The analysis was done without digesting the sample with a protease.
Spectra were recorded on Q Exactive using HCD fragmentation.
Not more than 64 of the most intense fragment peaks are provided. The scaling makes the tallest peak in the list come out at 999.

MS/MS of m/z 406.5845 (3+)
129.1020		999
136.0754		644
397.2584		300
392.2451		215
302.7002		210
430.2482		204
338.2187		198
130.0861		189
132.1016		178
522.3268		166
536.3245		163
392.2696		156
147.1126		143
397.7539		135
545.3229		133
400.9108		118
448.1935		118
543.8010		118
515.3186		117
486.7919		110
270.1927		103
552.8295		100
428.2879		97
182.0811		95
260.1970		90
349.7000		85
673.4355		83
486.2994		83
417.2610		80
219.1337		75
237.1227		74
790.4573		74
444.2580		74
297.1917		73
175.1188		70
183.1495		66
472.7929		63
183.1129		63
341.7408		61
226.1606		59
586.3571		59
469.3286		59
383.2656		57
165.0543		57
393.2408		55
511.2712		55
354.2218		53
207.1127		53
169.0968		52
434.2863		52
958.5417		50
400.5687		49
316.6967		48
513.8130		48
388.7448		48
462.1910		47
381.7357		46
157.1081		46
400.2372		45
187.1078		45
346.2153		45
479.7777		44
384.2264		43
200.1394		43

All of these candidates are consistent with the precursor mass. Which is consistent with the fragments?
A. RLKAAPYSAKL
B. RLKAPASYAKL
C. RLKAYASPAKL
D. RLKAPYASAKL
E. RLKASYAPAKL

Result: C, RLKAYASPAKL.

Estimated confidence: 0.99
Assignments: [(132.10, "y(1)"), (136.08, "immonium Y"), (226.16, "b(4)-H2O 2+"), (260.20, "y(2)"), (270.19, "b(2)"), (297.19, "int PAK"), (316.70, "b(5) 2+"), (384.23, "int SPAK"), (400.91, "prec-NH3 3+"), (428.29, "y(4)"), (444.26, "b(8) 2+"), (469.33, "b(4)"), (479.78, "b(9) 2+"), (515.32, "y(5)"), (586.36, "y(6)"), (790.46, "b(7)"), (958.54, "b(9)")]